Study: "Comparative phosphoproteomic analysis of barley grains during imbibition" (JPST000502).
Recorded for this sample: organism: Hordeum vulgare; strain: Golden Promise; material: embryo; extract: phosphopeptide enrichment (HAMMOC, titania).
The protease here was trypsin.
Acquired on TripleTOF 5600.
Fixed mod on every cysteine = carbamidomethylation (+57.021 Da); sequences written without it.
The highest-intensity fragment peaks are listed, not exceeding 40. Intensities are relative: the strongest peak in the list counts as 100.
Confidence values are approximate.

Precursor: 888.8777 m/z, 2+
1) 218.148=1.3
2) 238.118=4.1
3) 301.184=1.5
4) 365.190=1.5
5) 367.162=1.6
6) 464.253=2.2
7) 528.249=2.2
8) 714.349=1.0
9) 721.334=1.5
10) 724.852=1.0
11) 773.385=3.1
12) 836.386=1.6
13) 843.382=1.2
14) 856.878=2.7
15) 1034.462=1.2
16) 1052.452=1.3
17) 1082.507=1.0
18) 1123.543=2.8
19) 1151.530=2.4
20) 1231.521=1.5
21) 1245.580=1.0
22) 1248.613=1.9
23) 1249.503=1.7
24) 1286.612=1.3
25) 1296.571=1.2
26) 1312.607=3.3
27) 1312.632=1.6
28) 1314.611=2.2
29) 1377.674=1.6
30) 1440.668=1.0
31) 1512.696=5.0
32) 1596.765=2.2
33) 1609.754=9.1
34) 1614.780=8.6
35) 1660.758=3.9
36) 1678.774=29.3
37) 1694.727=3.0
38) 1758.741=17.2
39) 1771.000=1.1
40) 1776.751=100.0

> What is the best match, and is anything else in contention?
S[+79.9663]PAEPTRDESVYM[+15.9949]AK (confidence 99%)

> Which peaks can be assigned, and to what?
y2 = 218.148, y3 = 365.190, y4 = 528.249, y6 = 714.349, y7 = 843.382, y11 = 1312.632, y12^2 = 721.334, y13 = 1512.696, y14 = 1609.754, b11 = 1249.503, y4-CH4SO = 464.253, y11-CH4SO = 1248.613, b3-H3PO4 = 238.118, b4-H3PO4 = 367.162, b8-H3PO4 = 836.386, b10-H3PO4 = 1052.452, b11-H3PO4 = 1151.530, b11-H2O = 1231.521, b12-H3PO4 = 1314.611, precursor-CH4SO^2 = 856.878, precursor = 1776.751

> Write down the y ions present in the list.
y2, y3, y4, y6, y7, y11, y12, y13 and y14.

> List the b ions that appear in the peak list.
b11.